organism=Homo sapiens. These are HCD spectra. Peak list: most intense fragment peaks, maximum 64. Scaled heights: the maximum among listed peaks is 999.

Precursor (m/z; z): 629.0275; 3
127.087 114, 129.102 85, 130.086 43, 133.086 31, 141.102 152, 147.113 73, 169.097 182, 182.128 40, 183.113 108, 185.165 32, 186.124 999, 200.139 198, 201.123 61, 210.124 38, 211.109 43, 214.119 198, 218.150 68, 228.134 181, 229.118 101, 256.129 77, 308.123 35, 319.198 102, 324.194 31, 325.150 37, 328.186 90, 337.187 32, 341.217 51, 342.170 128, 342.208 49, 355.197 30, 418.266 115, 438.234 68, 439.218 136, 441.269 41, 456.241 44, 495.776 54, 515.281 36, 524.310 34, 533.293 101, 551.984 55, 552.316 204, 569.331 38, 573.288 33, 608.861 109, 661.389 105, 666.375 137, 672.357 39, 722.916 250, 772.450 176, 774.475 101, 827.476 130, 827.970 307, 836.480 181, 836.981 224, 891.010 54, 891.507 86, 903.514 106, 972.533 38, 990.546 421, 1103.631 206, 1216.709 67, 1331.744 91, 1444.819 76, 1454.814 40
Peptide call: NVQVLDLLSELKDVTAK
ID confidence: confident, 99%
Runners-up: none found
Theoretical neutral mass: 1884.0568 Da | Error: +2.1 ppm | Source protein: HAUS augmin-like complex subunit 8 (HAUS8, Q9BT25) | Position in protein: 287-303 | Organism: Homo sapiens | Measured neutral mass: 1884.061 Da | Order not shown by the fragments: N1-V2
Annotation: 147.113 (y1); 218.150 (y2); 319.198 (y3); 418.266 (y4); 533.293 (y5); 661.389 (y6); 774.475 (y7); 903.514 (y8); 990.546 (y9); 495.776 (y9++); 1103.631 (y10); 552.316 (y10++); 1216.709 (y11); 608.861 (y11++); 1331.744 (y12); 666.375 (y12++); 1444.819 (y13); 722.916 (y13++); 772.450 (y14++); 836.480 (y15++); 214.119 (b2); 129.102 (y1-H2O); 130.086 (y1-NH3); 200.139 (y2-H2O); 201.123 (y2-NH3); 515.281 (y5-H2O); 972.533 (y9-H2O); 827.476 (y15-H2O++); 827.970 (y15-NH3++); 325.150 (b3-NH3); 186.124 (a2); 228.134 (internal-VQ); 229.118 (internal-LD); 328.186 (internal-VLD); 341.217 (internal-QVL); 441.269 (internal-VLDL); 836.981 (y15++ M+1)